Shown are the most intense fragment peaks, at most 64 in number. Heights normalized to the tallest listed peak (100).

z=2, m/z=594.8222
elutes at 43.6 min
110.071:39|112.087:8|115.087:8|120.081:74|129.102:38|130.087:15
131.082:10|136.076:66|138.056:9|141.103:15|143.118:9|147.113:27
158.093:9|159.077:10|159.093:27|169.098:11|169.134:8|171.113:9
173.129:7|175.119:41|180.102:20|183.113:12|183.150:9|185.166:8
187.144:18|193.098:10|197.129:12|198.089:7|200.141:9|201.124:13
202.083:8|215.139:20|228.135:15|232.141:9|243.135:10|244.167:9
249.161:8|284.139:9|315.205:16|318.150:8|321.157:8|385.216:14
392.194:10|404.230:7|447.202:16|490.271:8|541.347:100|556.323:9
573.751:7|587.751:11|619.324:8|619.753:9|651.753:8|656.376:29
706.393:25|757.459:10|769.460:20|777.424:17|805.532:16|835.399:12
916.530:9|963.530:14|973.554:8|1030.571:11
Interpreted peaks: 175.119 (y1) | 232.141 (y2) | 541.347 (y5) | 656.376 (y6) | 769.460 (y7) | 916.530 (y8) | 973.554 (y9) | 1030.571 (y10) | 159.077 (b2) | 158.093 (y1-NH3) | 198.089 (b3-H2O) | 131.082 (a2) | 202.083 (int. SGG) | 112.087 (imm(R-NH3)) | 120.081 (imm(F))
Suggested sequence: ASGGFIDPVIGR (0.99)
Molecular formula: C53H85N15O16
Calculated monoisotopic mass: 1187.6299 Da
Error: -0.0 ppm
Share of listed intensity explained: 34%
Neutral mass: 1187.630 Da
Order not shown by the fragments: A1-S2, P8-I10

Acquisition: The sample analysed here came from Triticum aestivum. Protoplasts harvested 16 h after transfection, lysed, immunoprecipitated on beads, glycine elution; SDS lysis, overnight trypsin digestion, C18 desalting; nanoLC (Easy nLC) Q Exactive LC-MS/MS, data-dependent acquisition. Conditions of this sample: material: protoplasts; genotype: transient expression of TaSGT1-GFP; treatment: bait TaSGT1-GFP; time: 16 h after transfection; extract: immunoprecipitation eluate. Digestion: trypsin. Note that fragmentation was by HCD.